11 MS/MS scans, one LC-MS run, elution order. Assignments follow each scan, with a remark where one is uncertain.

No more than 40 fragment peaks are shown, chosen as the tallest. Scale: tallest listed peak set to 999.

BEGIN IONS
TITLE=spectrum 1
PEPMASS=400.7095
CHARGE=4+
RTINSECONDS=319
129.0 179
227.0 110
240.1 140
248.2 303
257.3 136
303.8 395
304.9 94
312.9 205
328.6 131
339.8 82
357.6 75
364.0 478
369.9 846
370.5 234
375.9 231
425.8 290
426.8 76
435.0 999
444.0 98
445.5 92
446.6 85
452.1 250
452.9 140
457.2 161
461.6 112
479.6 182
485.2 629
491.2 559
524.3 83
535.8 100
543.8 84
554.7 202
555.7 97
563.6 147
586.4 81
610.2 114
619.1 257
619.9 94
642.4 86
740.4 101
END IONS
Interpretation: KDTEEKPEEHKTK selected as M+1
Confidence in the match: very strong
Annotation: y2 (248.2), y4++ (257.3), y5 (642.4), y7++ (435.0), y9++ (563.6), y12+++ (491.2), b9++ (543.8), b12+++ (485.2), y1-H2O (129.0), b2-NH3 (227.0), b4-NH3 (457.2)

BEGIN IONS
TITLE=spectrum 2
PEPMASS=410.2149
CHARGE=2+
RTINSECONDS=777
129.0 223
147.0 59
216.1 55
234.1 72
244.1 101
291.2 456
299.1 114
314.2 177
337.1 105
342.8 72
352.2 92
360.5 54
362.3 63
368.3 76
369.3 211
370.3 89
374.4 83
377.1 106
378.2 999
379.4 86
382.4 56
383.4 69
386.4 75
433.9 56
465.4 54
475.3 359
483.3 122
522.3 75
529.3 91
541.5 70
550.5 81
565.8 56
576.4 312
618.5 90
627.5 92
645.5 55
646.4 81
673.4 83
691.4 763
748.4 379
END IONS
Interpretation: AGS(fo)TALGSK
Confidence in the match: strong
Annotation: y1 (147.0), y2 (234.1), y3 (291.2), y5 (475.3), y6 (576.4), y7 (691.4), y8 (748.4), b3 (244.1), b6 (529.3), b8 (673.4), y4-H2O (386.4), a8 (645.5)

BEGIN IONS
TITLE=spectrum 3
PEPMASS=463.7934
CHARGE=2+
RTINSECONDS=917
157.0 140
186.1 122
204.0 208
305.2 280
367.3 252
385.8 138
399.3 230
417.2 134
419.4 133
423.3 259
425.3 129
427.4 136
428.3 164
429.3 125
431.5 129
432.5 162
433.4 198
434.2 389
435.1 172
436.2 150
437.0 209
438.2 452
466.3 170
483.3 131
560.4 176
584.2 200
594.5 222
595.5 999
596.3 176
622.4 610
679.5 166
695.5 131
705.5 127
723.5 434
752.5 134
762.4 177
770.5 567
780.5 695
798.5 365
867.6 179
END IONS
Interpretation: RPIVK(fo)TGK
Confidence in the match: strong
Annotation: y2 (204.0), y3 (305.2), y5 (560.4), y7 (770.5), y7++ (385.8), b3 (367.3), b4 (466.3), b5 (622.4), b6 (723.5), b7 (780.5), y2-H2O (186.1), b6-H2O (705.5), b7-H2O (762.4), a5 (594.5), a6 (695.5)

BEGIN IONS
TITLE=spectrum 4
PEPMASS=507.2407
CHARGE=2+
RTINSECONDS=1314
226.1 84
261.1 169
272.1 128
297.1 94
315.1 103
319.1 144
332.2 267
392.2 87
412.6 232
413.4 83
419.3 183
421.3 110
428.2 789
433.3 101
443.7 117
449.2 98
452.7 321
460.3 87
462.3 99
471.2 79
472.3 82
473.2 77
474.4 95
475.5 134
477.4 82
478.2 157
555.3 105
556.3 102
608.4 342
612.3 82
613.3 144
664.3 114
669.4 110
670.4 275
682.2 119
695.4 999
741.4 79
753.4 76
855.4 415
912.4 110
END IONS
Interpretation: TGC(cam)SLYANK
Confidence in the match: very strong
Annotation: y2 (261.1), y3 (332.2), y5 (608.4), y6 (695.4), y7 (855.4), y7++ (428.2), y8 (912.4), b3 (319.1), b6 (682.2), b7 (753.4), y3-NH3 (315.1), y4-NH3 (478.2), b6-H2O (664.3)

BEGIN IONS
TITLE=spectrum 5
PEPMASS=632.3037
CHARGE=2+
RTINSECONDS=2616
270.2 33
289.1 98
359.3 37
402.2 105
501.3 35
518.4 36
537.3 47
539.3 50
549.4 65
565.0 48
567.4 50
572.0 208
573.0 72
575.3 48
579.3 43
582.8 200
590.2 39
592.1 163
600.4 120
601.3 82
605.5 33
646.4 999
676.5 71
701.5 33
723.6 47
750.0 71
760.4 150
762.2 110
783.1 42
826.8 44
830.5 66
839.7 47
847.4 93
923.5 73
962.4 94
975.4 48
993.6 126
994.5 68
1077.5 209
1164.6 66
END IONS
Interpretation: VSDS(fo)SNPFLNR
Confidence in the match: strong
Annotation: y2 (289.1), y3 (402.2), y4 (549.4), y5 (646.4), y6 (760.4), y7 (847.4), y8 (962.4), y9 (1077.5), y9++ (539.3), y10 (1164.6), y10++ (582.8), b9 (975.4), y7-NH3 (830.5), b6-H2O (600.4), a6 (590.2)

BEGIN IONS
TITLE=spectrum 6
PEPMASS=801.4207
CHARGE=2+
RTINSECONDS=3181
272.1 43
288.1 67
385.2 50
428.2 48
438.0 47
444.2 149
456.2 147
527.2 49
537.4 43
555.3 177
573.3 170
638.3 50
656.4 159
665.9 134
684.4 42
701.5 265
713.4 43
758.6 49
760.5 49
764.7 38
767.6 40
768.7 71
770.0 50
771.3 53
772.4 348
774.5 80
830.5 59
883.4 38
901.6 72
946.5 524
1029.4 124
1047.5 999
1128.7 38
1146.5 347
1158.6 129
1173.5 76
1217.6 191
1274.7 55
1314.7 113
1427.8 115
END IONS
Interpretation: DGVLAVTC(pam)AQEGVIR
Confidence in the match: strong
Annotation: y2 (288.1), y4 (444.2), y5 (573.3), y6 (701.5), y7 (772.4), y8 (946.5), y9 (1047.5), y10 (1146.5), y11 (1217.6), y12++ (665.9), b3 (272.1), b4 (385.2), b5 (456.2), b6 (555.3), b7 (656.4), b8 (830.5), b9 (901.6), b10 (1029.4), b11 (1158.6), b13 (1314.7), b14 (1427.8), y6-NH3 (684.4), y10-H2O (1128.7), b5-H2O (438.0), b6-H2O (537.4), b7-H2O (638.3), b9-H2O (883.4), a5 (428.2), a6 (527.2)

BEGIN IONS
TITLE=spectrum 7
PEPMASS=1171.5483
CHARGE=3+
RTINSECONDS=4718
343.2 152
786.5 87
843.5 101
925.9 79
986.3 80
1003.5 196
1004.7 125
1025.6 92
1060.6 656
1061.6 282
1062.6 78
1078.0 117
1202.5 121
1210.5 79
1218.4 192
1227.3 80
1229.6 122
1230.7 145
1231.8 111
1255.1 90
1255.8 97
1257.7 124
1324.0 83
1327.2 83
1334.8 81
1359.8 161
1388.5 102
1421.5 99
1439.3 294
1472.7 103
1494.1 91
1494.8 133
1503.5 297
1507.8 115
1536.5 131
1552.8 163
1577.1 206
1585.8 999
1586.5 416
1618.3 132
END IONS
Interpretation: NYMVQTEDQ(deam)YGFIHEALLEAVGC(cam)GNTEVPAR
Confidence in the match: weak
Annotation: y3 (343.2), y7 (786.5), y8 (843.5), y9 (1003.5), y10 (1060.6), y12 (1230.7), y13 (1359.8), y14 (1472.7), y22++ (1202.5), y24++ (1324.0), y25++ (1388.5), y26++ (1439.3), y27++ (1503.5), y28++ (1552.8), y29++ (1618.3), b21++ (1227.3), b22++ (1255.8), b25++ (1421.5), b27++ (1536.5), y9-NH3 (986.3), y23-H2O++ (1257.7), y15 or b28++ (1585.8), y9 M+1 (1004.7), y10 M+1 (1061.6), y12 M+1 (1231.8)

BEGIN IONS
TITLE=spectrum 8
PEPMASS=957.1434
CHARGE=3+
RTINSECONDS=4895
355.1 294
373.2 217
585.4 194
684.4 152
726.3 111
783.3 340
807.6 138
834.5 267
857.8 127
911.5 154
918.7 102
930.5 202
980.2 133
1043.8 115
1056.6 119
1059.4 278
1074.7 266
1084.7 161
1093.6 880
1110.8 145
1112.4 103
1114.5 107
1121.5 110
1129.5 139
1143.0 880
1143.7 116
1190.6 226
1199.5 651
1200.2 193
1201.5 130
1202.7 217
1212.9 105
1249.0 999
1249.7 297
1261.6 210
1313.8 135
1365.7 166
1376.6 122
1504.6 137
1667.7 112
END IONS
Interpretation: (fo)-ERLDQLFEMADQYQYQVVLVEPK
Confidence in the match: weak
Annotation: y3 (373.2), y5 (585.4), y6 (684.4), y8 (911.5), y9 (1074.7), y10 (1202.7), y11 (1365.7), b6 (783.3), b7 (930.5), b8 (1059.4), b10 (1261.6), b11 (1376.6), b12 (1504.6), b13 (1667.7), b13++ (834.5), b15++ (980.2), b17++ (1093.6), b18++ (1143.0), b19++ (1199.5), b20++ (1249.0), b21++ (1313.8), y9-H2O (1056.6), b17-H2O++ (1084.7), b16++ or y17++ (1043.8), b9 or b19-H2O++ (1190.6)

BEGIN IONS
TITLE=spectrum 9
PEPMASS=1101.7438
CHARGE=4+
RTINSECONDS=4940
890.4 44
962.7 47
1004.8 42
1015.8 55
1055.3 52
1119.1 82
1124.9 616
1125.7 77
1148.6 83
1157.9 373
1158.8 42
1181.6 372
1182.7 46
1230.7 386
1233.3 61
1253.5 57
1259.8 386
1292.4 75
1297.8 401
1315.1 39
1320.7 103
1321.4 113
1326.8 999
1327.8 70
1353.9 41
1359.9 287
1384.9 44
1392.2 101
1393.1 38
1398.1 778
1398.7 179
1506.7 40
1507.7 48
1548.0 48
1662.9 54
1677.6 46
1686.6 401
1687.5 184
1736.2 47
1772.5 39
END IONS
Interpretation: VLDVSNSFAVPFDEDDKDDSVWFLDHDYLENMYGMFK selected as M+1
Confidence in the match: weak
Not ruled out: VLDVSN(deam)SFAVPFDEDDKDDSVWFLDHDYLENMYGMFK (very weak); VLDVSNSFAVPFDEDDKDDSVWFLDHDYLEN(deam)MYGMFK (very weak)
Annotation, taking the likeliest candidate: y7 (890.4), y13 (1662.9), y22++ (1384.9), y24++ (1506.7), y27++ (1686.6), y27+++ (1124.9), y28+++ (1157.9), y29+++ (1181.6), y33-H2O+++ or y33-NH3+++ (1320.7), b34-NH3+++ or b34-H2O+++ (1321.4)

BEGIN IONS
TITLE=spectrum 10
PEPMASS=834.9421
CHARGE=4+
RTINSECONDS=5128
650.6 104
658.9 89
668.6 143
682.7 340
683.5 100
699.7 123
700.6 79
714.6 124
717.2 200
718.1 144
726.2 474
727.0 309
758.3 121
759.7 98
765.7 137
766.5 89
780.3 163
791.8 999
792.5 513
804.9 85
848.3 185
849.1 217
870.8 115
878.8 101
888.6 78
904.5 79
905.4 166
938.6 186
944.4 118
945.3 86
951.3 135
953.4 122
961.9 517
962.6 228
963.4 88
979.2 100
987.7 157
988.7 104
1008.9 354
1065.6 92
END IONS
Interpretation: RNELFLDVLESVNLLMSPQGQVLS(fo)AHVSGR
Confidence in the match: very weak
Not ruled out: RNELFLDVLESVNLLMSPQGQVLSAHVS(fo)GR (very weak); RNELFLDVLESVNLLMS(fo)PQGQVLSAHVSGR (very weak)
The peaks do not settle the modification site.
Annotation, taking the likeliest candidate: y9 (953.4), y13++ (682.7), y15++ (791.8), y16++ (848.3), y17++ (904.5), y18++ (961.9), b7 (888.6), b11++ (658.9), b15++ (878.8), b17++ or b8 (987.7)

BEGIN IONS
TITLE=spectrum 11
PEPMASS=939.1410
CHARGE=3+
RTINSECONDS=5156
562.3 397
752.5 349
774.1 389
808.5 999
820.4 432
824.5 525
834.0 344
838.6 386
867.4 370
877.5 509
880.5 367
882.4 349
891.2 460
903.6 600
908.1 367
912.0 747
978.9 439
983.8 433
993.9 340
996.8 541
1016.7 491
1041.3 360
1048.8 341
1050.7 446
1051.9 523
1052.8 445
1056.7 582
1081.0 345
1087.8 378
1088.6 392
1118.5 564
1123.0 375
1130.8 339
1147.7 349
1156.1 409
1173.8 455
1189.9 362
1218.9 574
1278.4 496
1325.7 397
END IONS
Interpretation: VDFFAIEM(ox)LDGHLYLLLDMGSGTIK selected as M+1
Confidence in the match: weak
Annotation: y6 (562.3), y8 (808.5), y11 (1147.7), b15++ (891.2), b20++ (1156.1), b23++ (1278.4), y16++ or y23+++ (867.4)

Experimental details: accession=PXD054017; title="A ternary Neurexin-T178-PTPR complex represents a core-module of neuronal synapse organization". Organisms in this study: Mus musculus and Rattus norvegicus. Recorded for this sample: material: brain membrane fraction; treatment: affinity purification with anti-NRX1-3; method: Orbitrap Elite, CID top10. Protease: trypsin. Fragmentation type: CID. Fragments were measured at unit resolution, so match them within 0.5 m/z.